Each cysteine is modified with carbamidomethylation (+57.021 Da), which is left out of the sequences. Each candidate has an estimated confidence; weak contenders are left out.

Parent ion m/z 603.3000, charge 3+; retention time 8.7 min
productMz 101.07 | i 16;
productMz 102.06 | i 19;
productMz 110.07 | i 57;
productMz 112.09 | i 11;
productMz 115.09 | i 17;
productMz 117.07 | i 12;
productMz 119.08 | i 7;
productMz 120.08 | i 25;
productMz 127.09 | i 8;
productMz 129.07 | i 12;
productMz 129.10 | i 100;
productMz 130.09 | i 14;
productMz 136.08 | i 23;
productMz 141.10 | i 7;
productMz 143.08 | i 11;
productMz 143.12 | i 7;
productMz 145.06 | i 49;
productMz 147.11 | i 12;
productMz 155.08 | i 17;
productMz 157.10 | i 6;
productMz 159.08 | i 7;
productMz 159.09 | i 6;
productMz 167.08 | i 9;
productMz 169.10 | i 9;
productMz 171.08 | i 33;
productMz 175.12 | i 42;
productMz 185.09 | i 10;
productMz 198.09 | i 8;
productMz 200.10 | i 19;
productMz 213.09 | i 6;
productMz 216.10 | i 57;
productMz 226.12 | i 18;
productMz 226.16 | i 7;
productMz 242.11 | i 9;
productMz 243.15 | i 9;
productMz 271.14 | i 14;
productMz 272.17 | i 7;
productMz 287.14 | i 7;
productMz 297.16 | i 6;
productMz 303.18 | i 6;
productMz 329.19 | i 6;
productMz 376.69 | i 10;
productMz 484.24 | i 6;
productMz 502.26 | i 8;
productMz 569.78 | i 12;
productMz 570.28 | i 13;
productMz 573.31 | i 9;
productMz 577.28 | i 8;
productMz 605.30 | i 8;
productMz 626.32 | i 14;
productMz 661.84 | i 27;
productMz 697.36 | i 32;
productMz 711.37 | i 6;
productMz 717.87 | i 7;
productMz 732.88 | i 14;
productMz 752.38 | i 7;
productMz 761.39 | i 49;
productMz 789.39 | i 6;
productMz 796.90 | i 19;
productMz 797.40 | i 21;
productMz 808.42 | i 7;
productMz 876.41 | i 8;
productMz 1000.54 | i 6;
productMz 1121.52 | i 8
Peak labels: 216.10: b3, 761.39: y16(2+), 145.06: b2, 175.12: y1, 697.36: y14(2+), 661.84: y13(2+), 797.40: y17(2+) iso1, 200.10: internal GAA, 102.06: Imm-E, 796.90: y17(2+), 732.88: y15(2+), 626.32: y12(2+), 271.14: internal AAGA, 570.28: y11(2+) iso1, 117.07: a2, 569.78: y11(2+), 112.09: Imm-R-NH3, 573.31: y5-NH3, 1121.52: y11-NH3, 198.09: b3-H2O, 752.38: y16-H2O(2+), 287.14: b4, 789.39: y7-NH3
Matches: {"SGAAGAAALSSASSETGTRR": "90%"}
Modified residues: none | Calculated monoisotopic mass: 1806.8820 Da | Mass error: -2.1 ppm | Matched intensity: 46% | Bonds covered: 9 of 19 | Taxon: Homo sapiens | Measured neutral mass: 1806.878 Da | Residues whose order the peaks leave open: S1-G2, S10-R19

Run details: The sample under study is from Homo sapiens. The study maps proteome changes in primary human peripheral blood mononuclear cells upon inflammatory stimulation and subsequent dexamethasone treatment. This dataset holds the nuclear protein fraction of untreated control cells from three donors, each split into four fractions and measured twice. Experimental condition: material: peripheral blood mononuclear cells; treatment: untreated control; extract: nuclear proteins; method: Q Exactive LC-MS/MS. Fragmented using HCD.